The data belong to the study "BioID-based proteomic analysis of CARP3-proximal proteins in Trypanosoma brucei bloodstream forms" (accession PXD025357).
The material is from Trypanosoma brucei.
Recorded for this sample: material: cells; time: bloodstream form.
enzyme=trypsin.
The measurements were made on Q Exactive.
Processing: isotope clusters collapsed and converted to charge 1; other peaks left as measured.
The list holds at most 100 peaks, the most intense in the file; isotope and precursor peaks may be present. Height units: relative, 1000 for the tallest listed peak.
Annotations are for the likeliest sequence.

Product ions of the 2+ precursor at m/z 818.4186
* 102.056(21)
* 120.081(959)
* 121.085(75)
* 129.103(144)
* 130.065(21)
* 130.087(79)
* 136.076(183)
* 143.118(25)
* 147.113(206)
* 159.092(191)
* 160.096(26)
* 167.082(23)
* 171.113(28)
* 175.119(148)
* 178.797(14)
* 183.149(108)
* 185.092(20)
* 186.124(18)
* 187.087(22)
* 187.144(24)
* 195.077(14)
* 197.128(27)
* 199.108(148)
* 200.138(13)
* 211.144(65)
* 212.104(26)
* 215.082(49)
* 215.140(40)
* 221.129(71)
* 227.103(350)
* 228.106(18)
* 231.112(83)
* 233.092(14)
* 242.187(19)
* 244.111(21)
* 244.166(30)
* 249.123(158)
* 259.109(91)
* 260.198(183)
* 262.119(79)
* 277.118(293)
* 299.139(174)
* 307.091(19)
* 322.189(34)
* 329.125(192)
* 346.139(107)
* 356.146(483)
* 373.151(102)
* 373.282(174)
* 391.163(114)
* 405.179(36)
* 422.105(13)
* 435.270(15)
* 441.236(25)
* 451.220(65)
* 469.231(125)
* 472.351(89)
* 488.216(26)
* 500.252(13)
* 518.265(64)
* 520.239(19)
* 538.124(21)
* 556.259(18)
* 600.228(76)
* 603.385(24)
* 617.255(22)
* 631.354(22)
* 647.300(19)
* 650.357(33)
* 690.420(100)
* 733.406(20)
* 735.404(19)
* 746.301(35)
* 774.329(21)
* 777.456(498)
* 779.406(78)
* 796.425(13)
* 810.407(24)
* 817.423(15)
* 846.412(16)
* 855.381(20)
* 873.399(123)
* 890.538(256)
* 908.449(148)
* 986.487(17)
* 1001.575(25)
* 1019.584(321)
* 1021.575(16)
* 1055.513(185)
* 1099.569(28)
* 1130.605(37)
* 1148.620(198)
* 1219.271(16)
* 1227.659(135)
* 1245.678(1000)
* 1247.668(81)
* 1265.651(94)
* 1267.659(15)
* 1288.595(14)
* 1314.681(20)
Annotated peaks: [(175.119, "y1"), (322.189, "y2"), (435.270, "y3"), (650.357, "y5"), (779.406, "y6"), (908.449, "y7"), (1055.513, "y8"), (1265.651, "y10"), (986.487, "b8"), (1314.681, "b11"), (451.220, "b4-NH3"), (102.056, "imm E"), (120.081, "imm F"), (121.085, "imm F isotope")]
Peptide matches:
  QLEPLFEESQIFR (very high, 98%)
Modified residues: none